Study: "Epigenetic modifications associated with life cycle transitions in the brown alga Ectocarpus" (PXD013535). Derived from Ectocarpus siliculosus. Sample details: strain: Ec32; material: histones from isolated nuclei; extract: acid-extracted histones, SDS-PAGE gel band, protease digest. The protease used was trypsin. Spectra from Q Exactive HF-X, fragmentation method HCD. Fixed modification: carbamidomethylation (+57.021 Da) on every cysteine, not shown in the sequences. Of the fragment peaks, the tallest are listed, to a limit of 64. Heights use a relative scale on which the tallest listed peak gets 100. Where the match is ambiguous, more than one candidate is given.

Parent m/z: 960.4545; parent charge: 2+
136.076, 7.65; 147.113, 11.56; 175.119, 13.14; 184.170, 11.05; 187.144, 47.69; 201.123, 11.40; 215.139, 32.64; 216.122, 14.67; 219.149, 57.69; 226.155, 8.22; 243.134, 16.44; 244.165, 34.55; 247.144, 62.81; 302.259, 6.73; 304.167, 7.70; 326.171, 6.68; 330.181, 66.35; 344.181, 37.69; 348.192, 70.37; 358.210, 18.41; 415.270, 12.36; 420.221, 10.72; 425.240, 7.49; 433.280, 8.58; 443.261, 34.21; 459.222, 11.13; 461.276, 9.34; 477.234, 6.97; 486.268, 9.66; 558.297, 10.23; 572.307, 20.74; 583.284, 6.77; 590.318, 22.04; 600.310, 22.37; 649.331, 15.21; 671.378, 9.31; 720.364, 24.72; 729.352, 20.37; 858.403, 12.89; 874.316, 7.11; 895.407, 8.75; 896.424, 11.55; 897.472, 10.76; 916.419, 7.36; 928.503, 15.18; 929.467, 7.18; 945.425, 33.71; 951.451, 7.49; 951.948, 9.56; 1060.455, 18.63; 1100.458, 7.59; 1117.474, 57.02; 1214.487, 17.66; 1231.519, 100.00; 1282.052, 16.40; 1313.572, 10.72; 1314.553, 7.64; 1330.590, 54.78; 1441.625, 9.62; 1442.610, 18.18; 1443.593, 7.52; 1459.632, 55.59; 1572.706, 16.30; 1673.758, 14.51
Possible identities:
#1 FVTIEVNGDSEENQNPK, 0.99
Modifications: none | Error: +1.9 ppm | Explained intensity: 81% | Bonds covered: 15 of 16 | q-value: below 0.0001 | Source protein: Nudix hydrolase domain-containing protein (Esi_0030_0080, D8LKH9) | Organism: Ectocarpus siliculosus | Precursor neutral mass: 1918.894 Da | Stretches of unproven order: F1-V2
Peak annotations:
- 147.113: y1 +K
- 244.165: y2 +P
- 358.210: y3 +N
- 486.268: y4 +Q
- 600.310: y5 +N
- 729.352: y6 +E
- 858.403: y7 +E
- 945.425: y8 +S
- 1060.455: y9 +D
- 1117.474: y10 +G
- 1231.519: y11 +N
- 1330.590: y12 +V
- 1459.632: y13 +E
- 1572.706: y14 +I
- 1673.758: y15 +T
- 247.144: b2 +FV
- 348.192: b3 +T
- 461.276: b4 +I
- 590.318: b5 +E
- 226.155: y2-H2O
- 583.284: y5-NH3
- 1100.458: y10-NH3
- 1214.487: y11-NH3
- 1313.572: y12-NH3
- 1441.625: y13-H2O
- 1442.610: y13-NH3
- 330.181: b3-H2O
- 443.261: b4-H2O
- 572.307: b5-H2O
- 671.378: b6-H2O
- 219.149: a2
- 433.280: a4
- 951.451: prec-H2O^2+
- 951.948: prec-NH3^2+
- 187.144: TI-CO internal
- 201.123: VT internal
- 215.139: TI internal
- 243.134: IE internal
- 326.171: TIE-H2O internal
- 344.181: TIE internal